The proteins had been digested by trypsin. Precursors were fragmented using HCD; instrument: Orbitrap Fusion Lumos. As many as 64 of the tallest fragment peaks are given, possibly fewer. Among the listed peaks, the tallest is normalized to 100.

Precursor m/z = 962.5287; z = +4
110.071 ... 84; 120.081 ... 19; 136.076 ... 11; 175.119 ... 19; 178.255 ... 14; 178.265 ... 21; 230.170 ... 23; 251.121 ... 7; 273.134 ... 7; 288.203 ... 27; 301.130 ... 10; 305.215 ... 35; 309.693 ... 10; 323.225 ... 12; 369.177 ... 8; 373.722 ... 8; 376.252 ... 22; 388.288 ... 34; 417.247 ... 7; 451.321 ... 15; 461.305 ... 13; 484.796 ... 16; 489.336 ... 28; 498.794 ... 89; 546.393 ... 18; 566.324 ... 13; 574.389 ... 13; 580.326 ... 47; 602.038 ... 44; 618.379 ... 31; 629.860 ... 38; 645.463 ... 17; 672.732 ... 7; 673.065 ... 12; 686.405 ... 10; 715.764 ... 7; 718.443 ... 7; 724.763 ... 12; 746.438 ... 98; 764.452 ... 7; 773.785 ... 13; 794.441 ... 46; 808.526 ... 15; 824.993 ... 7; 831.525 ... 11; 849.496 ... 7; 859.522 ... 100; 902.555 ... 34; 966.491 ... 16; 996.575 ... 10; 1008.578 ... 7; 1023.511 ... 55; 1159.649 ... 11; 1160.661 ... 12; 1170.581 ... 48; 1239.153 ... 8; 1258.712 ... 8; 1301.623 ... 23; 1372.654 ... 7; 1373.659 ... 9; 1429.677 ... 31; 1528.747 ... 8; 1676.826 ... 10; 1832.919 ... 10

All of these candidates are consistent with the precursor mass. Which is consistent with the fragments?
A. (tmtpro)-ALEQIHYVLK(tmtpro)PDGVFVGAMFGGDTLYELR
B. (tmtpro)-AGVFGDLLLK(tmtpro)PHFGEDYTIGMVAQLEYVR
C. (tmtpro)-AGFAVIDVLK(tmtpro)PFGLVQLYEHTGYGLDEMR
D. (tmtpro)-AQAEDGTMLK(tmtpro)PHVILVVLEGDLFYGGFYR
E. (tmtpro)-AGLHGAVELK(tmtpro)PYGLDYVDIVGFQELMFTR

A, which is (tmtpro)-ALEQIHYVLK(tmtpro)PDGVFVGAMFGGDTLYELR.

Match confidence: high, 99%
Fragment matches: 859.52 -> b5, 746.44 -> b4, 498.79 -> b6^2, 110.07 -> immonium H, 1023.51 -> y9, 1170.58 -> y10, 580.33 -> b7^2, 794.44 -> y6, 602.04 -> b10^3, 629.86 -> b8^2, 305.22 -> intact tag, 902.56 -> b10^2, 1429.68 -> y13, 618.38 -> b3, 489.34 -> b2, 288.20 -> y2, 1301.62 -> y11, 376.25 -> b1, 175.12 -> y1, 120.08 -> immonium F, 546.39 -> internal LK(tmtpro), 645.46 -> internal VLK(tmtpro), 966.49 -> y8, 808.53 -> internal YVLK(tmtpro), 773.79 -> b15^3, 1160.66 -> b7 M+1, 724.76 -> b14^3, 673.07 -> b12^3 M+1, 831.53 -> a5, 1159.65 -> b7, 136.08 -> immonium Y, 686.41 -> b9^2, 996.58 -> b6, 301.13 -> internal HY, 1373.66 -> y12 M+1, 1258.71 -> b8, 1528.75 -> y14, 369.18 -> internal PDGV, 849.50 -> b18^3, 718.44 -> a4, 273.13 -> internal HY-CO, 417.25 -> y3, 1372.65 -> y12, 672.73 -> b12^3